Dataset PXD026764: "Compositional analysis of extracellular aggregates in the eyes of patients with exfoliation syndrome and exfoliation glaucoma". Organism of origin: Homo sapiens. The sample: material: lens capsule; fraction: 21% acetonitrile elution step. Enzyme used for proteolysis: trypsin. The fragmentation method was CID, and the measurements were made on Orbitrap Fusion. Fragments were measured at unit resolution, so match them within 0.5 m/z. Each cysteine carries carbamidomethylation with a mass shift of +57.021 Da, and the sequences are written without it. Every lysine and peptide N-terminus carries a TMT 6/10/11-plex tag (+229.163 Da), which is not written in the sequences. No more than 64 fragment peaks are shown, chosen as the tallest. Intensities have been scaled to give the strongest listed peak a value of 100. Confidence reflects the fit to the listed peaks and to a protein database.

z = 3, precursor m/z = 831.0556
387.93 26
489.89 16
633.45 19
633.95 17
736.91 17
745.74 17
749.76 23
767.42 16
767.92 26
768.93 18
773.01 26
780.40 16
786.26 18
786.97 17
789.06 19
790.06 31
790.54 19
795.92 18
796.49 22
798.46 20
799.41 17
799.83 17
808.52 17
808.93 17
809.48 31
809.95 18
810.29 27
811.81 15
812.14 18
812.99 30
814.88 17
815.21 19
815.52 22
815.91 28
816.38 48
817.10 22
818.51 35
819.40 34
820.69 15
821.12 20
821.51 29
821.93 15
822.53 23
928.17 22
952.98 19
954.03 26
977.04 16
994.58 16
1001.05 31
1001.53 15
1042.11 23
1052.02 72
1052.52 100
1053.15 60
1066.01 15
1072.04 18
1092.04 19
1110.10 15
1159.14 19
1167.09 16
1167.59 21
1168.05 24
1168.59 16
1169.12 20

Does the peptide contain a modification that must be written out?
None to report.

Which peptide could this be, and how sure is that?
MEFTSSCPNVSERSFDNVR [0.98]

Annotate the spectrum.
y13++ 790.54
y16++ 928.17
y17++ 1001.53
y18++ 1066.01
b12++ 799.83
b16++ 1052.52
b18++ 1159.14

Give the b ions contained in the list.
b12, b16 and b18.

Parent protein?
Beta-crystallin A3 (CRYBA1, P05813), residues 46 to 64.

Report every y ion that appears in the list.
y13, y16, y17 and y18.